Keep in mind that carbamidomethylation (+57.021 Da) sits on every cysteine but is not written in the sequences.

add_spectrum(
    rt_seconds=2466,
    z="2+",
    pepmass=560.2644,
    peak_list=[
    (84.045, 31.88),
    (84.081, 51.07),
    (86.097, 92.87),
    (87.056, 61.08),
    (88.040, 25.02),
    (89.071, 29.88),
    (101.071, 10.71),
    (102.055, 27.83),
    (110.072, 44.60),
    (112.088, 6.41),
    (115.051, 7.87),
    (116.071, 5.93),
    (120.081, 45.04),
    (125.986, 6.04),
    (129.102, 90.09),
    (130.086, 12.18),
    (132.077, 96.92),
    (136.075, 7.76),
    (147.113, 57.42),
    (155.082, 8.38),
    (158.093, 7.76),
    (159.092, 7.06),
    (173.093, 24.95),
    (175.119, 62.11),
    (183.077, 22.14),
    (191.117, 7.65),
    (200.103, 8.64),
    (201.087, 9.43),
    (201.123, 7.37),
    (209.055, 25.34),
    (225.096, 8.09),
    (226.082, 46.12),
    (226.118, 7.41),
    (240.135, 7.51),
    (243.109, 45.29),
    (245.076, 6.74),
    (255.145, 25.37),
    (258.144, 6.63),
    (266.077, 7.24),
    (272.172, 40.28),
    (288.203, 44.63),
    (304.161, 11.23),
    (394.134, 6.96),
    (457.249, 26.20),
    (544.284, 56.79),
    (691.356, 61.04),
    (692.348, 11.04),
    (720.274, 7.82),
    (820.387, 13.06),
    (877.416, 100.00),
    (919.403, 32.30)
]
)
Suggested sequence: NQGEFSGQPR - 99%
Modifications: none
Molecular formula: C46H70N16O17
Calculated monoisotopic mass: 1118.5105 Da
Error: +3.4 ppm
Share of listed intensity explained: 46%
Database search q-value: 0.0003
Neutral mass: 1118.514 Da
Order not fixed by the main ion series: N1-Q2, G7-Q8
Peak labels: {"y1": 175.119, "y2": 272.172, "y4": 457.249, "y5": 544.284, "y6": 691.356, "y7": 820.387, "y8": 877.416, "b2": 243.109, "y1-17": 158.093, "y2-17": 255.145, "b2-18": 225.096, "b2-17": 226.082, "a1": 87.056, "internal QP": 226.118, "imm(E-18)": 84.045, "imm(Q)": 101.071, "imm(E)": 102.055, "imm(R-17)": 112.088, "imm(F)": 120.081}

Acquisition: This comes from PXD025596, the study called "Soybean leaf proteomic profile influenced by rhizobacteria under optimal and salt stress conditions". The sample derives from Glycine max. Soybean seeds were inoculated with the rhizobacteria Rhizobium sp. SL42, Hydrogenophaga sp. SL48, or both, with or without Bradyrhizobium japonicum, and grown under optimal or 150 mM NaCl conditions. Leaf proteomes were compared between inoculated and control plants to study growth promotion and salt stress responses. Recorded for this sample: material: leaf; setting: growth chamber, vermiculite; time: 28 days after planting. The sample was digested using trypsin. Tandem mass spectra were obtained on Q Exactive HF.